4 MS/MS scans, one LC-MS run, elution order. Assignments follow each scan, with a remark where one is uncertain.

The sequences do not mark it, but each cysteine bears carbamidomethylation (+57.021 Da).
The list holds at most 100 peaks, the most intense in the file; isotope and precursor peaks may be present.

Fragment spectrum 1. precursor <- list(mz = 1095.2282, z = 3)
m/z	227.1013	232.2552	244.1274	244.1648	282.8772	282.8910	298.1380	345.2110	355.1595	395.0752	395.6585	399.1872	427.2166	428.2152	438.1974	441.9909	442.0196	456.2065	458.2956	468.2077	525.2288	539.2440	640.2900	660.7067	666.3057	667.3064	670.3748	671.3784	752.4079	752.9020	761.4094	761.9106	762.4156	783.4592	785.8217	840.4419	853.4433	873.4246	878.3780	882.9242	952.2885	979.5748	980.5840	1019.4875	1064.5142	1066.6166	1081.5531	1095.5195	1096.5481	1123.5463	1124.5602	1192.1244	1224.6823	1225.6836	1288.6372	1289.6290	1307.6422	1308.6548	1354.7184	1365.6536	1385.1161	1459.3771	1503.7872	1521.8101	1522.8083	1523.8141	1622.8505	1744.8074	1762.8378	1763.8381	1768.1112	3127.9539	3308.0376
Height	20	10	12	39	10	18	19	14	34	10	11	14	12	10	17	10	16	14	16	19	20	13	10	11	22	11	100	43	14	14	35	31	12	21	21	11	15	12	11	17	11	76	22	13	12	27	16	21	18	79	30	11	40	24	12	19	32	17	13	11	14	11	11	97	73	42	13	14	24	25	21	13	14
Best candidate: ESIKPTPSPADPSPEQTPAETGSPVIPDLTPK [90%]
Mods: none
Bond coverage: 12 of 31
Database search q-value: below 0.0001
Marked peaks: 244.1648 [y2]; 345.2110 [y3]; 458.2956 [y4]; 670.3748 [y6]; 783.4592 [y7]; 979.5748 [y9]; 1066.6166 [y10]; 1224.6823 [y12]; 1521.8101 [y15]; 761.4094 [y15++]; 1622.8505 [y16]; 840.4419 [b8]; 1307.6422 [b13]; 1762.8378 [b17]; 1503.7872 [y15-H2O]; 752.4079 [y15-H2O++]; 1289.6290 [b13-H2O]; 227.1013 [internal PE]; 298.1380 [internal PAE]; 355.1595 [internal PEQ]; 399.1872 [internal TPAE]; 427.2166 [internal PDLT]; 456.2065 [internal PEQT]; 468.2077 [internal PSPAD]; 539.2440 [internal PSPEQ]; 640.2900 [internal PSPEQT]; 671.3784 [y6 isotope]; 761.9106 [y15++ isotope]; 762.4156 [y15++ 2nd isotope]; 980.5840 [y9 isotope]; 1225.6836 [y12 isotope]; 1308.6548 [b13 isotope]; 1522.8083 [y15 isotope]; 1523.8141 [y15 2nd isotope]; 1763.8381 [b17 isotope]

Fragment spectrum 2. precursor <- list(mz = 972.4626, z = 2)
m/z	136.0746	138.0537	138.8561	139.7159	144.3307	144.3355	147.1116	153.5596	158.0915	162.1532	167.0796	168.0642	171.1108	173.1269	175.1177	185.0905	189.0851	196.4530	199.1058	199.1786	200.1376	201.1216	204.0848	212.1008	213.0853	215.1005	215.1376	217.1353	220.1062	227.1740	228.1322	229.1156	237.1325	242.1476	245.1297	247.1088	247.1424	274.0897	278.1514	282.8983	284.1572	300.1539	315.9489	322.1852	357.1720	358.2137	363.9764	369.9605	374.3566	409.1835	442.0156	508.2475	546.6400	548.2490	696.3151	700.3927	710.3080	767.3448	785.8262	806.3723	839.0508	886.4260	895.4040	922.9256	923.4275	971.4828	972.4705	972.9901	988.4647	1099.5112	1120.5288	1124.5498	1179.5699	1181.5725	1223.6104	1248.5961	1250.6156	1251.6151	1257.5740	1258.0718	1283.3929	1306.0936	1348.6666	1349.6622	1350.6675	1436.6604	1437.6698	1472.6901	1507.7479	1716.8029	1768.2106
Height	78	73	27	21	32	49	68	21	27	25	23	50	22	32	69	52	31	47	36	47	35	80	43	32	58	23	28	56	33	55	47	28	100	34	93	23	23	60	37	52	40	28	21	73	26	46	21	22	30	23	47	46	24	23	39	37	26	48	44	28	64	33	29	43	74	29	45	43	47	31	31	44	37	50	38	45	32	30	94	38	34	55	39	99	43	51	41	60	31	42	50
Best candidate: VHGDVGMAGVAIDTVEDMK [99%]
Mods: none
Bond coverage: 10 of 18
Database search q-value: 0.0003
Marked peaks: 147.1116 [y1]; 278.1514 [y2]; 1120.5288 [y10]; 1248.5961 [y12]; 1436.6604 [y14]; 922.9256 [y18++]; 237.1325 [b2]; 409.1835 [b4]; 508.2475 [b5]; 696.3151 [b7]; 767.3448 [b8]; 923.4275 [b10]; 1437.6698 [y14 isotope]

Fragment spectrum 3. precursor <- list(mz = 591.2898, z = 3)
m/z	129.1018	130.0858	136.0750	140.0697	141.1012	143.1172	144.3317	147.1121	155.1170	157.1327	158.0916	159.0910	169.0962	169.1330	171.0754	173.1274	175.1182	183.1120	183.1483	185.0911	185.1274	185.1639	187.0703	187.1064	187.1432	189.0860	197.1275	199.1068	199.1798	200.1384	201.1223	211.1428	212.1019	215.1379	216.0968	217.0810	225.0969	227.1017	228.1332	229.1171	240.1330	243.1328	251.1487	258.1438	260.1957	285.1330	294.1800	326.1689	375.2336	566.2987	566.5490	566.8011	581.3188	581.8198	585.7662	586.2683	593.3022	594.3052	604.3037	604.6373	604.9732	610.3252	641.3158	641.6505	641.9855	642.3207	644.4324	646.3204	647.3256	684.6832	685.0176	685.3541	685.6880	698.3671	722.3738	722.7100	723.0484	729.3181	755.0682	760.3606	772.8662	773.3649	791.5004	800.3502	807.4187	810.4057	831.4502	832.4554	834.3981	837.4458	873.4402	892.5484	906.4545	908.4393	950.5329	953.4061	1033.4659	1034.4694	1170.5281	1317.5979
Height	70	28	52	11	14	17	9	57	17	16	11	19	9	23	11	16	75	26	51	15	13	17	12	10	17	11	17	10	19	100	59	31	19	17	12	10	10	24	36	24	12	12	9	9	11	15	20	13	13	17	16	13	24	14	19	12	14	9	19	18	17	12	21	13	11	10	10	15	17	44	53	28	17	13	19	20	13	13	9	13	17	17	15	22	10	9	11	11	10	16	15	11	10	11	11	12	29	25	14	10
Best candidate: NINLFHCLNELNDR [99%]
Mods: only the fixed ones
Bond coverage: 8 of 13
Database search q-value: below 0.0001
Marked peaks: 175.1182 [y1]; 646.3204 [y5]; 760.3606 [y6]; 873.4402 [y7]; 1033.4659 [y8]; 1170.5281 [y9]; 585.7662 [y9++]; 1317.5979 [y10]; 772.8662 [y12++]; 228.1332 [b2]; 158.0916 [y1-NH3]; 200.1384 [a2]; 586.2683 [y9++ isotope]; 773.3649 [y12++ isotope]; 1034.4694 [y8 isotope]

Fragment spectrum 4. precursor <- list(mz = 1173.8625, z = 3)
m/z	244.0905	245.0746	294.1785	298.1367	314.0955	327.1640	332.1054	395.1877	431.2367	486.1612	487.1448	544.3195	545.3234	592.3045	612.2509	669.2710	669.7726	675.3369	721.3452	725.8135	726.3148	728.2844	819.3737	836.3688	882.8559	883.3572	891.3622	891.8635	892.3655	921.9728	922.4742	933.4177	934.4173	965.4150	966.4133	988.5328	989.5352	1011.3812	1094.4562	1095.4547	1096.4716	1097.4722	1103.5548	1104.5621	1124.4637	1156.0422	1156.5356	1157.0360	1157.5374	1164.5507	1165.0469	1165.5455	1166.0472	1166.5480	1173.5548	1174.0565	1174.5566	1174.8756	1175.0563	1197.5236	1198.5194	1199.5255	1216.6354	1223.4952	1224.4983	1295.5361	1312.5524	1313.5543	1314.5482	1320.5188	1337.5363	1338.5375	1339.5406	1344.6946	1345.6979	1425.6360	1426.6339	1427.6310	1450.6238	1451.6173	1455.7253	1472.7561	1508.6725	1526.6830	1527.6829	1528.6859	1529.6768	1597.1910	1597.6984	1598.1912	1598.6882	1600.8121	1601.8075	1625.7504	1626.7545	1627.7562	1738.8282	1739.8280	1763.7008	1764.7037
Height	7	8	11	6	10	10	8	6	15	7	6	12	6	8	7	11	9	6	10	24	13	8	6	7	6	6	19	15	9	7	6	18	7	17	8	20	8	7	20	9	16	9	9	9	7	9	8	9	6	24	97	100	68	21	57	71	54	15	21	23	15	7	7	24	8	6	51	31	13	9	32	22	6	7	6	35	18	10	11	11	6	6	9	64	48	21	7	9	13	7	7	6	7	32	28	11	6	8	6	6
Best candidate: TPQPPAEDEEENIDDTLVTIDTYNCDLHFK [75%]; alternatively PTQPPAEDEEENIDDTLVTIDTYNCDLHFK [20%]
Two adjacent residues could be the other way round.
Marked peaks (top candidate): 294.1785 [y2]; 431.2367 [y3]; 544.3195 [y4]; 819.3737 [y6]; 933.4177 [y7]; 1096.4716 [y8]; 1197.5236 [y9]; 1312.5524 [y10]; 1425.6360 [y11]; 1526.6830 [y12]; 1625.7504 [y13]; 1738.8282 [y14]; 1597.1910 [y27++]; 327.1640 [b3]; 592.3045 [b6]; 721.3452 [b7]; 836.3688 [b8]; 965.4150 [b9]; 1094.4562 [b10]; 1223.4952 [b11]; 1337.5363 [b12]; 1450.6238 [b13]; 1295.5361 [y10-NH3]; 1508.6725 [y12-H2O]; 1320.5188 [b12-NH3]; 1763.7008 [b16-H2O]; 244.0905 [internal EN]; 245.0746 [internal ED]; 298.1367 [internal PAE]; 314.0955 [internal DDT-H2O]; 332.1054 [internal DDT]; 395.1877 [internal PPAE]; 545.3234 [y4 isotope]; 934.4173 [y7 isotope]; 966.4133 [b9 isotope]; 1095.4547 [b10 isotope]; 1097.4722 [y8 isotope]; 1198.5194 [y9 isotope]; 1199.5255 [y9 2nd isotope]; 1224.4983 [b11 isotope]; 1313.5543 [y10 isotope]; 1314.5482 [y10 2nd isotope]; 1338.5375 [b12 isotope]; 1339.5406 [b12 2nd isotope]; 1426.6339 [y11 isotope]; 1427.6310 [y11 2nd isotope]; 1451.6173 [b13 isotope]; 1527.6829 [y12 isotope]; 1528.6859 [y12 2nd isotope]; 1529.6768 [y12 3rd isotope]; 1597.6984 [y27++ isotope]; 1598.1912 [y27++ 2nd isotope]; 1598.6882 [y27++ 3rd isotope]; 1626.7545 [y13 isotope]; 1627.7562 [y13 2nd isotope]; 1739.8280 [y14 isotope]; 1764.7037 [b16-H2O isotope]

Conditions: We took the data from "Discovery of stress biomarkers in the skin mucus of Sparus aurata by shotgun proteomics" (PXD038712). The sample was sourced from Sparus aurata. Gilthead seabream were exposed to mild and more intense levels of different stressors (overcrowding, repeated net-handling, hypoxia) in triplicate tanks, with four fish per tank sampled. Skin mucus proteomes were profiled by shotgun proteomics to find minimally invasive stress biomarkers and stress-related pathway changes. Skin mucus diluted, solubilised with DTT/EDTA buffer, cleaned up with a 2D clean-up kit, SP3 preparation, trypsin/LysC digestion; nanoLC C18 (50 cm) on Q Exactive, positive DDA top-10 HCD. Sample conditions: material: skin mucus; treatment: repeated net-handling. Cleaved with trypsin. Data were collected on Q Exactive.